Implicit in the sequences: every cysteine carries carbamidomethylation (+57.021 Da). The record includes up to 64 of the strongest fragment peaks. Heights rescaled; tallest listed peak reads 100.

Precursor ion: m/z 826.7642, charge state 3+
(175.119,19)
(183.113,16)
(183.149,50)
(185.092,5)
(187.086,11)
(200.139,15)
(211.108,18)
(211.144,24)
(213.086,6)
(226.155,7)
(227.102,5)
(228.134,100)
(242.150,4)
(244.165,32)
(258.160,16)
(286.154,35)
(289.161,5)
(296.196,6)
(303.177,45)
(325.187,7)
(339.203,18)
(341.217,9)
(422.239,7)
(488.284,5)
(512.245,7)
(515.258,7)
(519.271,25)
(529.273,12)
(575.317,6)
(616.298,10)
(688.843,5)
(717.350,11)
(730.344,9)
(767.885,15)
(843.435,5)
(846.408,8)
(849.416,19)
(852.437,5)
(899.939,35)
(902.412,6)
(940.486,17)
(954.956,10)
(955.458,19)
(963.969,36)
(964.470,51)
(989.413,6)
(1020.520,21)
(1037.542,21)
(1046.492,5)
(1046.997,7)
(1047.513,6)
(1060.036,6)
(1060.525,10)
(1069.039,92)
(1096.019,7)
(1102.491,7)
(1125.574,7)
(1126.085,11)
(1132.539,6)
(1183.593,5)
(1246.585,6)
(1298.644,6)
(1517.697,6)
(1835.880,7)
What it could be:
1) INLPIQTYSALNFRETSPEQR via the M+1 peak: high, 90%
Modifications: none | Matched intensity: 72% | Bonds covered: 13 of 20 | Neutral mass: 2477.271 Da (M+1 peak) | Order not fixed by the main ion series: I1-N2, S9-A10, L11-E15, P18-E19
Fragment annotation:
(175.119,19) <y1>
(183.113,16) <unassigned>
(183.149,50) <internal LP-CO>
(185.092,5) <internal SP>
(187.086,11) <unassigned>
(200.139,15) <a2>
(211.108,18) <b2-NH3>
(211.144,24) <internal LP>
(213.086,6) <unassigned>
(226.155,7) <unassigned>
(227.102,5) <internal PE>
(228.134,100) <b2>
(242.150,4) <internal IQ>
(244.165,32) <unassigned>
(258.160,16) <unassigned>
(286.154,35) <y2-NH3>
(289.161,5) <unassigned>
(296.196,6) <unassigned>
(303.177,45) <y2>
(325.187,7) <internal NLP>
(339.203,18) <internal PIQ>
(341.217,9) <b3>
(422.239,7) <unassigned>
(488.284,5) <unassigned>
(512.245,7) <y4-NH3>
(515.258,7) <unassigned>
(519.271,25) <unassigned>
(529.273,12) <y4>
(575.317,6) <unassigned>
(616.298,10) <y5>
(688.843,5) <y11++>
(717.350,11) <y6>
(730.344,9) <unassigned>
(767.885,15) <y13++>
(843.435,5) <unassigned>
(846.408,8) <unassigned>
(849.416,19) <y14++>
(852.437,5) <unassigned>
(899.939,35) <y15++>
(902.412,6) <unassigned>
(940.486,17) <unassigned>
(954.956,10) <y16-H2O++>
(955.458,19) <y16-NH3++>
(963.969,36) <y16++>
(964.470,51) <y16++ isotope>
(989.413,6) <unassigned>
(1020.520,21) <y17++>
(1037.542,21) <unassigned>
(1046.492,5) <unassigned>
(1046.997,7) <unassigned>
(1047.513,6) <unassigned>
(1060.036,6) <y18-H2O++>
(1060.525,10) <y18-NH3++>
(1069.039,92) <y18++>
(1096.019,7) <unassigned>
(1102.491,7) <unassigned>
(1125.574,7) <y19++>
(1126.085,11) <y19++ isotope>
(1132.539,6) <y9-NH3>
(1183.593,5) <unassigned>
(1246.585,6) <y10-NH3>
(1298.644,6) <unassigned>
(1517.697,6) <unassigned>
(1835.880,7) <unassigned>

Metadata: The sample comes from Homo sapiens. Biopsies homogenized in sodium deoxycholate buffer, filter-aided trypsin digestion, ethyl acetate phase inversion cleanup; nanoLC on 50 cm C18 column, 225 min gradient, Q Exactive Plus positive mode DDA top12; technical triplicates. Sample conditions: material: colon mucosa biopsy; clinical group: rheumatoid arthritis, gastrointestinal healthy; method: label-free LC-MS/MS, Q Exactive Plus, positive DDA. The peptides result from digestion with trypsin. Fragmentation was carried out by HCD.